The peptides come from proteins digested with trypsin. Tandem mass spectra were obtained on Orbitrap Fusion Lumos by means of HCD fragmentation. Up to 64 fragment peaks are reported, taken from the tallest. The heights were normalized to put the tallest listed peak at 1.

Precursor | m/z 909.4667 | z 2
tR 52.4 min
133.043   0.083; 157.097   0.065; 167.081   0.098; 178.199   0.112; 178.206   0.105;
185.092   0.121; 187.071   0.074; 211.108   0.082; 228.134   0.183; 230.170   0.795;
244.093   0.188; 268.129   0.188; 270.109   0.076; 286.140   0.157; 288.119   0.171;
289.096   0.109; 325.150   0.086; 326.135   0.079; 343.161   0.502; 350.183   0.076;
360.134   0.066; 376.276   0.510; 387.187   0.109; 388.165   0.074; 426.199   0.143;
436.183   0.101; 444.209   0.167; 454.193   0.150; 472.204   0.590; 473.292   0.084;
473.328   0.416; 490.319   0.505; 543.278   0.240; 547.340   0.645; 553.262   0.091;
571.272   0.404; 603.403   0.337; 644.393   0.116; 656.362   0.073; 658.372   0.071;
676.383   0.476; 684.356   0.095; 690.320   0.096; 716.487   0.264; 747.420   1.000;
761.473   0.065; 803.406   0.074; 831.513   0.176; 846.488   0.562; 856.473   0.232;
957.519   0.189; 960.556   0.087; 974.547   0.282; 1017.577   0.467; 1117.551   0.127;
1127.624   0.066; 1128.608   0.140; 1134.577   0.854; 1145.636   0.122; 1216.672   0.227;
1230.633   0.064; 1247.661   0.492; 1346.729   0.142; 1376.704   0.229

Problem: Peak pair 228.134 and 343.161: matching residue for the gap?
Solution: Gap of 115.027 observed, consistent with residue mass 115.027 for aspartate (D).

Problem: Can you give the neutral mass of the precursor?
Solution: 1816.919 Da; that is (m/z − 1.00728) times 2.

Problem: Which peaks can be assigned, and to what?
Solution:
mz,ion
376.276,y_1
490.319,y_2
603.403,y_3
716.487,y_4
831.513,y_5
960.556,y_6
1017.577,y_7
1145.636,y_8
1216.672,y_9
1376.704,y_10
228.134,b_2
343.161,b_3
473.292,y_2-NH3
1127.624,y_8-H2O
1128.608,y_8-NH3
211.108,b_2-NH3
325.150,b_3-H2O
326.135,b_3-NH3
360.134,internal-C[+57.0215]AQ
133.043,imm. C(cam)
230.170,tag ion

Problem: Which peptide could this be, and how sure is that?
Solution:
- VQDVC[+57.0215]AQGEDILNK[+229.1629], 0.99

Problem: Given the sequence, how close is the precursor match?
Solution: Theoretical m/z 909.4669; mass error -0.2 ppm.

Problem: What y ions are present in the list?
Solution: y1, y2, y3, y4, y5, y6, y7, y8, y9 and y10.